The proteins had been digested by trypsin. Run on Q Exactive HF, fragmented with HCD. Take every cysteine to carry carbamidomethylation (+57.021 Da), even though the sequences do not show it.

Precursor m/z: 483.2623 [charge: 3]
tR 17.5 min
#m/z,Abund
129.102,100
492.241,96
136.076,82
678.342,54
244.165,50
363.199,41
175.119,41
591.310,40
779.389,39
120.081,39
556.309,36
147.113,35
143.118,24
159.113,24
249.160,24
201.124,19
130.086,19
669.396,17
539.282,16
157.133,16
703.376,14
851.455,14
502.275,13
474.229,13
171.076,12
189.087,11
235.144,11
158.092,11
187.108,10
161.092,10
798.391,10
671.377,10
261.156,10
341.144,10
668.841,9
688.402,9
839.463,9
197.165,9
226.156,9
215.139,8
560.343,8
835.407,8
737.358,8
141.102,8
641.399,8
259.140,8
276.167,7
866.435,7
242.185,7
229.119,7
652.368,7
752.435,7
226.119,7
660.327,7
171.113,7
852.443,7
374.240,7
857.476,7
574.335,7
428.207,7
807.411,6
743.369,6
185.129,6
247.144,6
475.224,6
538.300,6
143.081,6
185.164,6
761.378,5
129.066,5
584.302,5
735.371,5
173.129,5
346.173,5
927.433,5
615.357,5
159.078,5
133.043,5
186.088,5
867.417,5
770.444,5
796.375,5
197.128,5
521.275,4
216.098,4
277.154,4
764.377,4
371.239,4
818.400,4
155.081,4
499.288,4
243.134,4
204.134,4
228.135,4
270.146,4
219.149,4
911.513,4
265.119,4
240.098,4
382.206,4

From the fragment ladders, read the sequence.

The 3+ precursor at m/z 483.2623 corresponds to a neutral mass of 1446.765 Da.

y ladder (C-terminus first), start = water + proton (19.018):
y1 175.119: +156.101 = R
y2 276.167: +101.048 = T
y3 363.199: +87.032 = S
y4 492.241: +129.042 = E
y5 591.310: +99.069 = V
y6 678.342: +87.032 = S
y7 779.389: +101.047 = T
The last y ion falls 668.38 short of MH+, which corresponds to a gap that this step does not resolve

b ions, from the N-terminus, starting at a proton (1.007):
b2 242.185: +241.178 = a gap consistent with K + L/I
b4 499.288: +257.103 = a gap consistent with A + W, or C(+57.02) + P, or E + Q
b5 556.309: +57.021 = G
b6 669.396: +113.087 = L/I
b7 770.444: +101.048 = T
b8 857.476: +87.032 = S

These singly charged ions give only part of the sequence: <241.178><257.103>GLTSVESTR. L = Leu or Ile.

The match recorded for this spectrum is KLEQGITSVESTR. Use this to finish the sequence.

241.178 Da is KL, whose residues add up to 241.179.
257.103 Da is EQ, whose residues add up to 257.101.
Calculated mass 1446.768 Da; observed 1446.765 Da.

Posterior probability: 0.99
Fragment annotation: y1-NH3 (158.09) | y1 (175.12) | b2 (242.19) | y2-NH3 (259.14) | b5-NH3++ (270.15) | y2 (276.17) | y3-NH3 (346.17) | y3 (363.20) | y4-H2O (474.23) | y4 (492.24) | b4 (499.29) | b5-H2O (538.30) | y10++ (539.28) | b5 (556.31) | y5 (591.31) | a6 (641.40) | b6-NH3 (652.37) | y6-H2O (660.33) | b6 (669.40) | y6 (678.34) | b7-H2O (752.44) | y7-H2O (761.38) | b7 (770.44) | y7 (779.39) | b8-H2O (839.46) | b8 (857.48)